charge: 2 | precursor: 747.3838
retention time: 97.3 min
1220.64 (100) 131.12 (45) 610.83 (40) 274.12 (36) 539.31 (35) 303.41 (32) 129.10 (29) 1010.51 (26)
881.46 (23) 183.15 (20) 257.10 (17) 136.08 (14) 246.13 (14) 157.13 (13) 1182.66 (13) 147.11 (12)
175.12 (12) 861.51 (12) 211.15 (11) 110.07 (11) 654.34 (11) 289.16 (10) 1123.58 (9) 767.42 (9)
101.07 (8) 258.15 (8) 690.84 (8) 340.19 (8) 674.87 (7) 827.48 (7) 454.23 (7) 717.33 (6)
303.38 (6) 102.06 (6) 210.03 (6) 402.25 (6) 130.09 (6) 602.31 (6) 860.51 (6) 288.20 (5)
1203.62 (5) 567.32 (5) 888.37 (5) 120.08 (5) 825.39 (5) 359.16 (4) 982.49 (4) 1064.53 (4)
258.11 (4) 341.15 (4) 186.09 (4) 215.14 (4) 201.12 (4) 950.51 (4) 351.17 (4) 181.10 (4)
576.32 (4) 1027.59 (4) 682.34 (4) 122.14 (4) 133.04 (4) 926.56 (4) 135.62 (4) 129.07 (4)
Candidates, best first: {"LC[+57.0215]PLENLDHINR": 0.99}
Mods: carbamidomethylation on C2 | Calculated monoisotopic mass: 1492.7456 Da | Error: +5.0 ppm | Explained intensity: 56% | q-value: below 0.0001 | Source protein: Mitochondrial-processing peptidase subunit alpha (Mppa, Q7K3W2) | Position in protein: 251-262 | Taxon: Drosophila melanogaster | Neutral mass: 1492.753 Da | Residues whose order the peaks leave open: none
Peak identities: 1220.64 [y10], 610.83 [y10++], 274.12 [b2], 539.31 [y4], 1010.51 [y8], 881.46 [y7], 183.15 [internal PL-CO], 246.13 [a2], 175.12 [y1], 211.15 [internal PL], 110.07 [imm H], 654.34 [y5], 289.16 [y2], 1123.58 [y9], 767.42 [y6], 690.84 [y11++], 340.19 [internal PLE], 454.23 [internal PLEN], 102.06 [imm E], 402.25 [y3], 602.31 [y10-NH3++], 1203.62 [y10-NH3], 567.32 [internal PLENL], 682.34 [internal PLENLD], 133.04 [imm C(cam)]

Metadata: Sampled organism(s): Drosophila melanogaster. Proteins were digested with trypsin. Spectra were acquired by HCD fragmentation.